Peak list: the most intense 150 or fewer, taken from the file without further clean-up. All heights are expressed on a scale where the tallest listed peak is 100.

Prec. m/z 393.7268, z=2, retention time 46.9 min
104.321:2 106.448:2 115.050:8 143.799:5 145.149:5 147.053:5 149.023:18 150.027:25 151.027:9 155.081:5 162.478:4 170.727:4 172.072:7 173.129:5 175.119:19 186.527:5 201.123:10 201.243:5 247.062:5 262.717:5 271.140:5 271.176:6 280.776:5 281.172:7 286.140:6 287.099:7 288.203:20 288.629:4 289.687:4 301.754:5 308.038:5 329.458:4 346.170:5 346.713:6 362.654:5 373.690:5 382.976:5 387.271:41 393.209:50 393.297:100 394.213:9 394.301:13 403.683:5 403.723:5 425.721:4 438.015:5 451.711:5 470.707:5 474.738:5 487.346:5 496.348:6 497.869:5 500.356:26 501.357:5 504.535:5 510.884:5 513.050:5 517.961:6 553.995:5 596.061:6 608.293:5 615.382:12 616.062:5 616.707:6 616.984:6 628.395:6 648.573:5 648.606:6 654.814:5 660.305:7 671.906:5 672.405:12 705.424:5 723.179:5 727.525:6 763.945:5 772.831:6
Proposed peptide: GGGDLVLR
Reliability: 99%
Modifications: none; Error: -0.6 ppm; Intensity explained: 24%; Backbone bonds with an ion: 6 of 7; From protein: Right handed beta helix domain-containing protein (CHLRE_09g401050v5, A0A2K3DCU8); Location: 1009-1016; Precursor neutral mass: 785.439 Da; Order taken from the database: none
Explained peaks: b2 115.05; b3 172.07; y1 175.12; y2-17 271.18; int GDL 286.14; b4 287.10; y2 288.20; y3 387.27; y4 500.36; y4 isotope 501.36; y5 615.38; y6 672.41

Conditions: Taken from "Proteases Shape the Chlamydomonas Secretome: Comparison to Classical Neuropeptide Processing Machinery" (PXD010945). Sample: Chlamydomonas reinhardtii. Recorded for this sample: material: soluble secretome of mating gametes; extract: SDS-PAGE gel slice, tryptic digest. The digesting enzyme was trypsin. Mass spectrometer used: Orbitrap Fusion.